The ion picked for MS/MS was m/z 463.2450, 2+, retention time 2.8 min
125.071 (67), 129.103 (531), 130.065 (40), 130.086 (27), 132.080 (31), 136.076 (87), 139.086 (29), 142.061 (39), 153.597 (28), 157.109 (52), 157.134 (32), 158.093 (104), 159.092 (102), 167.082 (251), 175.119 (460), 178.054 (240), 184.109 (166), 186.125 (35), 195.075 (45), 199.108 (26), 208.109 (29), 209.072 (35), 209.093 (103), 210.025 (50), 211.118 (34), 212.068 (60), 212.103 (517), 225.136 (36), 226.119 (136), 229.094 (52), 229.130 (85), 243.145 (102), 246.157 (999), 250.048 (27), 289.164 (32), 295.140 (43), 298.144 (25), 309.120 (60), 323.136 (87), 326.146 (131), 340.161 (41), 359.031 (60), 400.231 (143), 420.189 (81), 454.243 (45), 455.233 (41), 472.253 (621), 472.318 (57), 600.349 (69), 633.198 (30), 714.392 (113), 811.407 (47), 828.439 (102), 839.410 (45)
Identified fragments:
175.12 y1
246.16 y2
472.25 y4
600.35 y5
714.39 y6
828.44 y7
212.10 b2
326.15 b3
454.24 b4
157.11 y1-H2O
158.09 y1-NH3
229.13 y2-NH3
811.41 y7-NH3
195.08 b2-NH3
309.12 b3-NH3
184.11 a2
229.09 int. NN
243.15 int. NK
Proposed peptide: PNNKPEAR [confident, 99%]
Precursor mass error: -2.5 ppm | Share of listed intensity explained: 58% | Bonds covered: 6 of 7 | Precursor neutral mass: 924.475 Da | Specificity: one end was not made by the enzyme | Residues the ladder does not order: P5-E6

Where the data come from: Recorded for this sample: organism: Pseudomonas aeruginosa; strain: PAO1; material: cells. Peptides were generated by digestion with trypsin. Instrument: Q Exactive HF (fragmentation by HCD).